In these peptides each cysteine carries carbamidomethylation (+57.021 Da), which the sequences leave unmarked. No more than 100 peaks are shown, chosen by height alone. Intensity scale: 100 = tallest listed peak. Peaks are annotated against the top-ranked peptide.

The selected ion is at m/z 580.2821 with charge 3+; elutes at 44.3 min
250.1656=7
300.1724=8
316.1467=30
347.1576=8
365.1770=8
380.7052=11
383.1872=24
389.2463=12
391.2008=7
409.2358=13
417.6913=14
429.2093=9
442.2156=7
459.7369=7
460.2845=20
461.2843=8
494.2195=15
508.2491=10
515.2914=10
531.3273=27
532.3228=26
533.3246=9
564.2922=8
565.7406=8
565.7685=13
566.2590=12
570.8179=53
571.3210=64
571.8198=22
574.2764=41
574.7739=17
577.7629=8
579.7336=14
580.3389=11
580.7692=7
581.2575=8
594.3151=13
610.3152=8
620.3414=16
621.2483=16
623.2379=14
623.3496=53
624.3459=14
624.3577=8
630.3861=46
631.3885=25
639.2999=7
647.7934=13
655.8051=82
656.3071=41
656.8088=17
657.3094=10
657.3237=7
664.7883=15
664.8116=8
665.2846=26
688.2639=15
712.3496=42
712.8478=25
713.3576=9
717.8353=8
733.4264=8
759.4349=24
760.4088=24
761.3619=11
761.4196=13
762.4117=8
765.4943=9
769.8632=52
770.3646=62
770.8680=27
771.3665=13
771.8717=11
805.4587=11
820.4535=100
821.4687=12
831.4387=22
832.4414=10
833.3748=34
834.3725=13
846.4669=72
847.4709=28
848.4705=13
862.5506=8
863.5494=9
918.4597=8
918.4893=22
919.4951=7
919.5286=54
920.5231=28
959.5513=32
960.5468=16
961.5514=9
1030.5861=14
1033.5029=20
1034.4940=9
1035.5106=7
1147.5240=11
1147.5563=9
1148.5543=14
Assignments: 389.2463: y3 +LTR, 460.2845: y4 +A, 623.3496: y5 +Y, 760.4088: y6 +H, 380.7052: y6²⁺, 831.4387: y7 +A, 918.4893: y8 +S, 459.7369: y8²⁺, 1033.5029: y9 +D, 1147.5563: y10 +N, 574.2764: y10²⁺, 655.8051: y11²⁺ +Y, 712.3496: y12²⁺ +L, 769.8632: y13²⁺ +D, 316.1467: b3 +SLD, 508.2491: y9-H2O²⁺, 565.7685: y10-NH3²⁺, 461.2843: y4+i, 574.7739: y10²⁺+i, 624.3577: y5+i, 656.3071: y11²⁺+i, 656.8088: y11²⁺+2i, 657.3094: y11²⁺+3i, 712.8478: y12²⁺+i, 770.3646: y13²⁺+i, 770.8680: y13²⁺+2i, 771.3665: y13²⁺+3i, 832.4414: y7+i, 919.4951: y8+i
Best hit: SLDLYNDSAHYALTR
Probability: 0.99
Modifications: none
Elemental formula: C76H115N21O26
Monoisotopic mass: 1737.8322 Da
Mass error: -4.4 ppm
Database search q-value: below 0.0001
Protein match: Cytoplasmic FMR1-interacting protein 1 (CYFIP1, Q7L576)
Taxon: Homo sapiens
Cleavage: one end was not made by the enzyme
Order not fixed by the main ion series: S1-L2, L13-R15

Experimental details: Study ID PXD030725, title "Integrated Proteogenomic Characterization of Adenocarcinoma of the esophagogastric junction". Organism(s): Homo sapiens. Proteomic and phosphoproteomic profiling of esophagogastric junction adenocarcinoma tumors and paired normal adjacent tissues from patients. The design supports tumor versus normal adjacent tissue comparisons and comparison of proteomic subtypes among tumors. Sample details: material: esophagogastric junction tissue. Digestion protease: trypsin. The instrument was autoflex.